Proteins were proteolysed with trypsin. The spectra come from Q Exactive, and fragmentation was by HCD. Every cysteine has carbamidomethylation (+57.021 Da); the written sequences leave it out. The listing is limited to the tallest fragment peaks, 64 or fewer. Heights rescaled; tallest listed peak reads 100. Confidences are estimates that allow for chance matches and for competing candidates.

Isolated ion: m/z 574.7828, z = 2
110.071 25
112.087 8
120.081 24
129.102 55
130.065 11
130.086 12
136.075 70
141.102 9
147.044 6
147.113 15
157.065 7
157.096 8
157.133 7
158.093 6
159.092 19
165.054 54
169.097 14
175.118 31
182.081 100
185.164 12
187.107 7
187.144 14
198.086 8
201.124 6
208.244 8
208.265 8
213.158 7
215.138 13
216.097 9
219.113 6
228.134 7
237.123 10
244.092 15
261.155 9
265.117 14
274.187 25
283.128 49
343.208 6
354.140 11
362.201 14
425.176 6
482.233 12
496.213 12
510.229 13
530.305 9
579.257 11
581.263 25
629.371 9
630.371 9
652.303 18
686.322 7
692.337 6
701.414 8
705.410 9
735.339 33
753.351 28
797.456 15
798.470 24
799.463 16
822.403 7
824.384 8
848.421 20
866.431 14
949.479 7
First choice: GVTDHAATLTY
ID confidence: 50%
Runners-up: GVTDHAATITY - 50%
I/L variants: identical fragment masses.
Peaks accounted for for the leading candidate: immonium H (110.071) | a2 (129.102) | immonium Y (136.075) | b2 (157.096) | y1 (182.081) | internal TL-CO (187.144) | internal VT (201.124) | internal TL (215.138) | y2-H2O (265.117) | y2 (283.128) | internal TDH (354.140) | internal TDHA (425.176) | a5 (482.233) | b5 (510.229) | b6 (581.263) | b7 (652.303) | b8-H2O (735.339) | b8 (753.351) | b9-H2O (848.421) | b9 (866.431) | b10-H2O (949.479)